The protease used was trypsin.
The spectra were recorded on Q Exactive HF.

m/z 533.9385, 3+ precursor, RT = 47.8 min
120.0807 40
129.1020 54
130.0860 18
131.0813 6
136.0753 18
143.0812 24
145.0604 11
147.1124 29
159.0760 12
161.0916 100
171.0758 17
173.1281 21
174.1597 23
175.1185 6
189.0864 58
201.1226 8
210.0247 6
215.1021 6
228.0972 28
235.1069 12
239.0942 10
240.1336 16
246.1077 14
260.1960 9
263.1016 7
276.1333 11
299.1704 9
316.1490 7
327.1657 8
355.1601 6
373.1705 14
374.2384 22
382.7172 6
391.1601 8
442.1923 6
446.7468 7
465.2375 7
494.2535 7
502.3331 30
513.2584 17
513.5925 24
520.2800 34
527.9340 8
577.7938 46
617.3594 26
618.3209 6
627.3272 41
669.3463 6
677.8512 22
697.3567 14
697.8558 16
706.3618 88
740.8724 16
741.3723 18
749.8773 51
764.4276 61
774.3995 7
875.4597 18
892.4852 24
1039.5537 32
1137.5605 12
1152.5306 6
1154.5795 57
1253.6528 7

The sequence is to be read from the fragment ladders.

Given a precursor m/z of 533.9385 and a charge of 3+, the neutral mass equals 1598.794 Da.

y series, C-terminal residue first, counted from water plus a proton (19.018):
y1 147.1124: +128.0946 = K
y2 260.1960: +113.0836 = L/I
y3 374.2384: +114.0424 = N
y4 502.3331: +128.0947 = K
y5 617.3594: +115.0263 = D
y6 764.4276: +147.0682 = F
y7 892.4852: +128.0576 = Q
y8 1039.5537: +147.0685 = F
y9 1154.5795: +115.0258 = D
y10 1253.6528: +99.0733 = V
From the last y ion to the whole peptide (MH+): 346.15 = an unresolved gap

The b ions, taken from the N-terminus, build up from a proton (1.007):
b2 189.0864: +188.0791 = a gap that fits G + M, or S + T (order open)
b3 246.1077: +57.0213 = G

b 246.1077 plus y 1253.6528 differs from the neutral mass plus two protons by 101.05 = T

Result: <188.0791>GTVDFQFDKNLK, incomplete where a mass is shown. Mass does not tell L from I, so L stands for either.

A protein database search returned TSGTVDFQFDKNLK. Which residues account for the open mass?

TS accounts for the 188.0791 gap (calc. 188.080).
The peptide's calculated mass is 1598.794 Da.

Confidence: high
Labelled peaks: y1 = 147.1124, y2 = 260.1960, y3 = 374.2384, y4 = 502.3331, y5 = 617.3594, y6 = 764.4276, y6(2+) = 382.7172, y7 = 892.4852, y7(2+) = 446.7468, y8 = 1039.5537, y8(2+) = 520.2800, y9 = 1154.5795, y9(2+) = 577.7938, y10 = 1253.6528, y10(2+) = 627.3272, y11(2+) = 677.8512, y12(2+) = 706.3618, y13(2+) = 749.8773, b2 = 189.0864, b3 = 246.1077, y1-18 = 129.1020, y1-17 = 130.0860, y7-17 = 875.4597, y9-17 = 1137.5605, y10-18(2+) = 618.3209, y12-18(2+) = 697.3567, y13-18(2+) = 740.8724, b2-18 = 171.0758, b3-18 = 228.0972, a2 = 161.0916, parent-18(3+) = 527.9340, GT-28 internal = 131.0813, SG internal = 145.0604, GT internal = 159.0760, TV-28 internal = 173.1281, TV internal = 201.1226, VD internal = 215.1021, DF-28 internal = 235.1069, DF internal = 263.1016, FQ internal = 276.1333, TVD internal = 316.1490, GTVD internal = 373.1705, DFQ internal = 391.1601, F immonium = 120.0807, y12-18(2+) M+1 = 697.8558, y13-18(2+) M+1 = 741.3723